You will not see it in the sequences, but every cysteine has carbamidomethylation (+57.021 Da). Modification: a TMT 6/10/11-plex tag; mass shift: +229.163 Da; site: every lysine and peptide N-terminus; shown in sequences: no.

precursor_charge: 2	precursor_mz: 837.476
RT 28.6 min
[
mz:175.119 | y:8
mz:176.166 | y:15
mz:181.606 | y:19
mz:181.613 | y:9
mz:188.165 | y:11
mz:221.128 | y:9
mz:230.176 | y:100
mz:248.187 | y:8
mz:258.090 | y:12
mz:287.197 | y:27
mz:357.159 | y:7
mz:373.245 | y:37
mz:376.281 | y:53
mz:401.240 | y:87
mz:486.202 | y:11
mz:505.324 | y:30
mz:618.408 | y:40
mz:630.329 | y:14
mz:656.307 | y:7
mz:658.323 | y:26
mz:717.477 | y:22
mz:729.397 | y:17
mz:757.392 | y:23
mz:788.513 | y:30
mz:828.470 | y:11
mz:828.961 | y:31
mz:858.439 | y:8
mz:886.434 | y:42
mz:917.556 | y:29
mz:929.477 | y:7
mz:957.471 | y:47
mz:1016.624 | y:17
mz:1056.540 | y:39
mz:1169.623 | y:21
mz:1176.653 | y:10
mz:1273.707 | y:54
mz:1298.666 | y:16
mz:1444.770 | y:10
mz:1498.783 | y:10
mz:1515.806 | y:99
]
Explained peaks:
258.090,int(PC)
287.197,b1
357.159,int(PCV)
373.245,a2
376.281,y1
401.240,b2
486.202,int(PCVE)
505.324,y2
618.408,y3
630.329,a4
656.307,int(PCVEAV)
658.323,b4
717.477,y4
729.397,a5
757.392,b5
788.513,y5
828.470,prec-H2O++
828.961,prec-NH3++
858.439,a6
886.434,b6
917.556,y6
929.477,a7
957.471,b7
1016.624,y7
1056.540,b8
1169.623,b9
1176.653,y8
1273.707,y9
1298.666,b10
What it could be:
1. GNPCVEAVLEK [99%]
Modified residues: only the fixed ones
Formula: C67[13C]8H126N16[15N]2O22S
Explained intensity: 72%
Backbone bonds with an ion: 10 of 10
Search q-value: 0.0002
Protein match: UDP-N-acetylmuramate--L-alanyl-gamma-D-glutamyl-meso-2,6-diaminoheptandioate ligase (mpl, P37773)
Protein positions: 74-84
Protein's organism: Escherichia coli
Measured neutral mass: 1672.937 Da
Stretches of unproven order: none

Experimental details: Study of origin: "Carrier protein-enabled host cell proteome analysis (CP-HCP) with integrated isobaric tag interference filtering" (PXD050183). This one is from Escherichia coli. Digestion enzyme: trypsin. Spectra from Orbitrap Fusion, fragmentation method HCD.